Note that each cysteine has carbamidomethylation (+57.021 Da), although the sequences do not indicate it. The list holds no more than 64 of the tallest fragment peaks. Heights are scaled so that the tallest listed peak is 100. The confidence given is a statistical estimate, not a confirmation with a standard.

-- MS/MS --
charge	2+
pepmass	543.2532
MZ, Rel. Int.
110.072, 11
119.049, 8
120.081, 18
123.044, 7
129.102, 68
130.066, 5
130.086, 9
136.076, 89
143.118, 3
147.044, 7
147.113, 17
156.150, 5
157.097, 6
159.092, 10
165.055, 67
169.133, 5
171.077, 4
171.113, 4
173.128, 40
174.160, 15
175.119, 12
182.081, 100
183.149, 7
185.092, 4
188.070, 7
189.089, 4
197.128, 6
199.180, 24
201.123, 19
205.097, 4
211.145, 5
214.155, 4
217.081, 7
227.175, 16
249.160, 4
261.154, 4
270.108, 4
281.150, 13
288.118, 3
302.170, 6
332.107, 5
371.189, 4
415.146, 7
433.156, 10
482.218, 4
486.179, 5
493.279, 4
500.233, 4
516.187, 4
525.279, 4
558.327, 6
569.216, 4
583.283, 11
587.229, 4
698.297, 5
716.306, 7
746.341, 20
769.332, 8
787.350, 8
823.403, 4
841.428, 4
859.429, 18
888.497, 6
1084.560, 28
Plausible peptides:
#1 SLTSEDTAVY, fair, 65%
#2 none of these, speculative, 35%
Observed mass: 1084.492 Da
Fragment assignments: Imm-Y at 136.076 | a2 at 173.128 | y1 at 182.081 | b2 at 201.123 | int(DTA-H2O) at 270.108 | y2 at 281.150 | int(DTA) at 288.118 | b3 at 302.170 | int(SED) at 332.107 | b4-H2O at 371.189 | int(TSED) at 433.156 | b5-H2O at 500.233 | b7-H2O at 716.306 | b8-H2O at 787.350

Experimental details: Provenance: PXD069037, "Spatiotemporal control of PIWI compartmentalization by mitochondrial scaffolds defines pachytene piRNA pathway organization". The sample derives from Mus musculus. Experimental condition: material: testis; genotype: wild type; time: adult; extract: immunoprecipitate. Proteolysis: trypsin. Run on Q Exactive. Charge deconvolution was applied to those fragments whose charge was readable.